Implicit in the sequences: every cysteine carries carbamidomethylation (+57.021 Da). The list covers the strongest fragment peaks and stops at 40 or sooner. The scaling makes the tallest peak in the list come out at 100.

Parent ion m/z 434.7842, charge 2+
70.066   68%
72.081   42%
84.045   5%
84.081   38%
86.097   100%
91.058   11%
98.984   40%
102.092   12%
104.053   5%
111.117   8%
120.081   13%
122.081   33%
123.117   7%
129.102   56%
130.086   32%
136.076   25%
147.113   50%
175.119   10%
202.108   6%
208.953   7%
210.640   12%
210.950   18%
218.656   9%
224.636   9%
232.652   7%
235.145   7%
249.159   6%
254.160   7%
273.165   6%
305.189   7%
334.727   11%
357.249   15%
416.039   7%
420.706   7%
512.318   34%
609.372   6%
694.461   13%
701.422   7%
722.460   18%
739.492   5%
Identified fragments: y(1) +K (147.113) | b(5) (609.372) | b(5) 2+ (305.189) | b(6) +I (722.460) | y(1)-H2O (129.102) | y(1)-NH3 (130.086) | a(6) (694.461) | int(LELR) (512.318) | P immonium (70.066) | E-H2O immonium (84.045) | K-NH3 immonium (84.081) | L/I immonium (86.097)
Suggested sequence: PLELRIK (low, 55%) or LRLEPLK (very low, 10%) or none of these (very low, 35%)

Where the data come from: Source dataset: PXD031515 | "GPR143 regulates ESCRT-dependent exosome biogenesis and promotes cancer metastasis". Sample from Homo sapiens. Source instrument: Q Exactive.